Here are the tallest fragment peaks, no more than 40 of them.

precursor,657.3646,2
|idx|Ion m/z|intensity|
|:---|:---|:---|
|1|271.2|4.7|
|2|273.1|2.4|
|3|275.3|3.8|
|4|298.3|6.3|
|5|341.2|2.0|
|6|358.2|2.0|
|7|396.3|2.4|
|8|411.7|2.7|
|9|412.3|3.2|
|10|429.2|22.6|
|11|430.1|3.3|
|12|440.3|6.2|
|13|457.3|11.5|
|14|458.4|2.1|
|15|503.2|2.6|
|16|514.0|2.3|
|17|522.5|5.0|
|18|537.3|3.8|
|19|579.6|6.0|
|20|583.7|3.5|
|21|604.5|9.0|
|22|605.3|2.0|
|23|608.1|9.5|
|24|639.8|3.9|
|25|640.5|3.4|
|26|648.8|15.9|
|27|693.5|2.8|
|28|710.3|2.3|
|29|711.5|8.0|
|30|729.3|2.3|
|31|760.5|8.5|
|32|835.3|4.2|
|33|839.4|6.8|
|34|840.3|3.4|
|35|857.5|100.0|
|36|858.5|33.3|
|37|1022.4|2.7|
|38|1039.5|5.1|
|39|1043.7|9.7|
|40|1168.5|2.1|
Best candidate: VGNWPGVTVEKK (very high)
PTMs: none
Calculated monoisotopic mass: 1312.7139 Da
Cleavages seen: 7 of 11
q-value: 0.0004
Precursor neutral mass: 1312.715 Da
Stretches of unproven order: G6-V7, T8-E10
Annotated peaks: 857.5: y(8), 858.5: y(8) 13C, 429.2: a(4) or y(8)++, 457.3: b(4), 1043.7: y(9), 608.1: y(11)++, 604.5: y(5), 760.5: y(7), 440.3: b(4)-NH3, 579.6: y(10)++, 1039.5: b(10), 522.5: y(9)++, 271.2: b(3), 275.3: y(2), 537.3: b(5)-NH3, 693.5: b(7)-NH3, 458.4: b(4) 13C, 605.3: y(5) 13C

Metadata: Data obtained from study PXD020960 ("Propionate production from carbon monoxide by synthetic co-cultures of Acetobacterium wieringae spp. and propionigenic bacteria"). Species in the dataset: Acetobacterium wieringae and Anaerotignum neopropionicum DSM 3847. Sample conditions: strain: Acetobacterium wieringae strain JM + Anaerotignum neopropionicum DSM 3847; material: cell pellet; treatment: carbon monoxide with 20 mM acetate; medium: basal medium with 1 mM formate, 0.1 g/L yeast extract, 20 mM acetate, CO/N2/CO2 (50:30:20) headspace; time: day 4; extract: SDS lysate, in-gel trypsin digest; fraction: gel slice 2. Protease used: trypsin. For these measurements the instrument was LTQ Orbitrap and fragmentation was done by CID. Fragment m/z values are accurate only to about 0.5.